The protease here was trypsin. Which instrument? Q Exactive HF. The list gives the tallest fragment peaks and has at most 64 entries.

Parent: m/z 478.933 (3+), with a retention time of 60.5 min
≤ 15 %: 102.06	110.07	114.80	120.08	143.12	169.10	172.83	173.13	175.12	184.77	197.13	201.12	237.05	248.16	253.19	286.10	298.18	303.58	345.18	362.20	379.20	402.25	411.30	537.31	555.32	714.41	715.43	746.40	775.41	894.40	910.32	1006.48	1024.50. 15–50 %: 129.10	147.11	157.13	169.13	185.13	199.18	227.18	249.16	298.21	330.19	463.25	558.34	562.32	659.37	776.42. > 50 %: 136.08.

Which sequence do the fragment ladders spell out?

From precursor m/z 478.933 and charge 3+, the neutral mass comes to 1433.777 Da.

The y ladder begins at 19.018 (water plus a proton) and is read from the C-terminus:
y1 147.11: +128.09 = K
y2 248.16: +101.05 = T
y3 362.20: +114.04 = N
y4 463.25: +101.05 = T
y5 562.32: +99.07 = V
y6 659.37: +97.05 = P
y7 746.40: +87.03 = S
y9 1024.50: +278.10 = perhaps D + Y, or F + M (order unknown)
The whole peptide (MH+) lies 410.28 above the last y ion, matching residues not identified by this step

From a start of one proton (1.007), the b ions read from the N-terminal end:
b2 185.13: +184.12 = perhaps A + L/I (order unknown)
b3 298.21: +113.08 = L/I
b4 411.30: +113.09 = L/I
b ion 776.42: +365.12 = residues not identified by this step

Reading, N- to C-terminus: [184.12 Da]LL[278.10 Da]SPVTNTK (unresolved stretches are given as masses). I and L are not distinguished.

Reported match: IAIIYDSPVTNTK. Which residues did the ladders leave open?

IA weighs 184.121, for the gap of 184.12.
YD weighs 278.090, for the gap of 278.10.
Peptide mass: 1433.777 Da (calculated).

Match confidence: 0.99
Explained peaks:
| m/z | ion |
|---|---|
| 136.08 | imm Y |
| 463.25 | y4+ |
| 185.13 | b2+ |
| 330.19 | y6++ |
| 659.37 | y6+ |
| 298.21 | b3+ |
| 157.13 | a2+ |
| 129.10 | y1-H2O+ |
| 199.18 | int II-CO |
| 227.18 | int II |
| 776.42 | b7+ |
| 147.11 | y1+ |
| 562.32 | y5+ |
| 169.13 | int PV-CO |
| 411.30 | b4+ |
| 1006.48 | y9-H2O+ |
| 1024.50 | y9+ |
| 201.12 | int VT |
| 362.20 | y3+ |
| 746.40 | y7+ |
| 197.13 | int PV |
| 345.18 | y3-NH3+ |
| 248.16 | y2+ |
| 298.18 | int PVT |
Further peaks fit a co-eluting peptide: RSPLTYGVGVLNR/3 at m/z 477.94, with y1+ 175.12, y3+ 402.25, b5+ 555.32, y5+ 558.34, b7+ 775.41